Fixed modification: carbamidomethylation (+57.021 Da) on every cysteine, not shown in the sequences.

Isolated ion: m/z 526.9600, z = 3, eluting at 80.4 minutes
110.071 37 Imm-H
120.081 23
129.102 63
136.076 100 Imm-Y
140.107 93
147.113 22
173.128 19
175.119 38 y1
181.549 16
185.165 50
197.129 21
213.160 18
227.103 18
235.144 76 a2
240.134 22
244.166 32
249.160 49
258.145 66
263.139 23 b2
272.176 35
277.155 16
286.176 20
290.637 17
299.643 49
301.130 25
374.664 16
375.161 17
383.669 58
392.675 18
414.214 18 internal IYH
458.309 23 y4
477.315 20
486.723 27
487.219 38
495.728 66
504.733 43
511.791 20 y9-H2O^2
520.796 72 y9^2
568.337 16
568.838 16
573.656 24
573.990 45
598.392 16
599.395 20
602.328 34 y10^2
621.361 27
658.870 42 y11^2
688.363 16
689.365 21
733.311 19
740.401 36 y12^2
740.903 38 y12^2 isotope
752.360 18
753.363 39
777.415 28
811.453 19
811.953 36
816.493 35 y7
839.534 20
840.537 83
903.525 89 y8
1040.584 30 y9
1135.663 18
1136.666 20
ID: VYIYHSSSK[+56.0262]GLLR
Confidence: 80%
Other candidates: nothing close

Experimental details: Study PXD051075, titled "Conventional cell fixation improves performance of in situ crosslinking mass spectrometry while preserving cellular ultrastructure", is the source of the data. Organisms in this study: Escherichia coli and Homo sapiens. The protease used was trypsin. These are HCD spectra acquired on Orbitrap Eclipse.